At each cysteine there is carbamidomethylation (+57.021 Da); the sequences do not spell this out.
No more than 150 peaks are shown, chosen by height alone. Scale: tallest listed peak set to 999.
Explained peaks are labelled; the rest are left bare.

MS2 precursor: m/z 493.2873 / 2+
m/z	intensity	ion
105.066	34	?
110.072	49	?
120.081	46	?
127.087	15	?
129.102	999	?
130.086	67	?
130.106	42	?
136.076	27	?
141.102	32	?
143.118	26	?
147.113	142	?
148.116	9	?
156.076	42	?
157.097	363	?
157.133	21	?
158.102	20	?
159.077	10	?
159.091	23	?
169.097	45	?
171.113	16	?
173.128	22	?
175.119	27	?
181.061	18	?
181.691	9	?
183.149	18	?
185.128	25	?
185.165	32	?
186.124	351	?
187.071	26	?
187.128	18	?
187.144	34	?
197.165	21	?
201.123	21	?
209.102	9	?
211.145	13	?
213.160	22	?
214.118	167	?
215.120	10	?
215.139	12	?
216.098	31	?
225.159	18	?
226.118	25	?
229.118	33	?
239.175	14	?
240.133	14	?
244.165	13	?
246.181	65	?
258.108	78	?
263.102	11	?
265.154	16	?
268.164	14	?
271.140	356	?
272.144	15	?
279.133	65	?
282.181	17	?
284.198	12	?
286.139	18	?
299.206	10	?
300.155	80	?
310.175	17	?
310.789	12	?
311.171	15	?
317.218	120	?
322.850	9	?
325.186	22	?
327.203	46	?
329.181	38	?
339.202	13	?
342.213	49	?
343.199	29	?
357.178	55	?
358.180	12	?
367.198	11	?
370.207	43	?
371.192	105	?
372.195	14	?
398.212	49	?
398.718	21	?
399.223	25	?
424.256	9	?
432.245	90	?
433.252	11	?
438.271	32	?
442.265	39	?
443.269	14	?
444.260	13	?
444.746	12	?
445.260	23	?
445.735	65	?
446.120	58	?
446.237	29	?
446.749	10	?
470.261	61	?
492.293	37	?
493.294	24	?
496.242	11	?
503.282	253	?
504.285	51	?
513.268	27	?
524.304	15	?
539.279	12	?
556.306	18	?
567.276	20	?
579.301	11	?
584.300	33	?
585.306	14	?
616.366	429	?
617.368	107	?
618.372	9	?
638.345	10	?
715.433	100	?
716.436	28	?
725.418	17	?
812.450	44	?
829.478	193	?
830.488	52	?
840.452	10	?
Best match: no reliable match

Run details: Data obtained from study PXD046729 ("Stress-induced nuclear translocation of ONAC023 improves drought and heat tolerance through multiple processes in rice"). The sample was taken from Oryza sativa. Sample details: strain: Zhonghua 11 (japonica); material: seedlings; extract: anti-FLAG immunoprecipitation, in-gel trypsin digest. The mass spectrometer was LTQ Orbitrap Velos.